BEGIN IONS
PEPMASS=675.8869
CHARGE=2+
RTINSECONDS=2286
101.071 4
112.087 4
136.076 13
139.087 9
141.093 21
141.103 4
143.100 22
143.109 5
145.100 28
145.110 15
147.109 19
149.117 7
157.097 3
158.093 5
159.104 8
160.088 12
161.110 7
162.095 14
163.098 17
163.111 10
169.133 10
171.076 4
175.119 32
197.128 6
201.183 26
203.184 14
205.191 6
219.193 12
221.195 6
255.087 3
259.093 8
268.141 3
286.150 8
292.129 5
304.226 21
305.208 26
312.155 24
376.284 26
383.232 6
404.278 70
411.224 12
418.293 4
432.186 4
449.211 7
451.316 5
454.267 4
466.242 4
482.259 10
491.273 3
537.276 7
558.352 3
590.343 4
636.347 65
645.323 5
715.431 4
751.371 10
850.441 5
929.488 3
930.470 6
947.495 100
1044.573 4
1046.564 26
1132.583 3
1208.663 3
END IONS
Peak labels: 101.071 Q immonium | 112.087 R-NH3 immonium | 136.076 Y immonium | 158.093 y1-NH3 | 169.133 int. PV-CO | 175.119 y1 | 197.128 int. PV | 286.150 y2-NH3 | 292.129 int. YQ | 312.155 int. PVD | 376.284 a1 | 404.278 b1 | 411.224 int. PVDV | 449.211 y3-NH3 | 466.242 y3 | 482.259 int. PVDVA | 537.276 y4 | 636.347 y5 | 645.323 int. PVDVAY | 715.431 b4 | 751.371 y6 | 850.441 y7 | 929.488 y8-H2O | 930.470 y8-NH3 | 947.495 y8
Likeliest peptide: [iTRAQ8plex]-VPVDVAYQR
Estimated probability: 99%
Not ruled out: none in contention
Molecular formula: C54[13C]7H99N16[15N]O17
Theoretical neutral mass: 1349.7610 Da
Mass error: -1.3 ppm
Matched intensity: 52%
Measured neutral mass: 1349.759 Da

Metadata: In terms of species, the sample is from Homo sapiens. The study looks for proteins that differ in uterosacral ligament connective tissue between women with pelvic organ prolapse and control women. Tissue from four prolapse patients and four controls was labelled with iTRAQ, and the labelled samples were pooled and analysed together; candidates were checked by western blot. The proteins were cleaved with trypsin. The mass spectrometer used for acquisition was Q Exactive.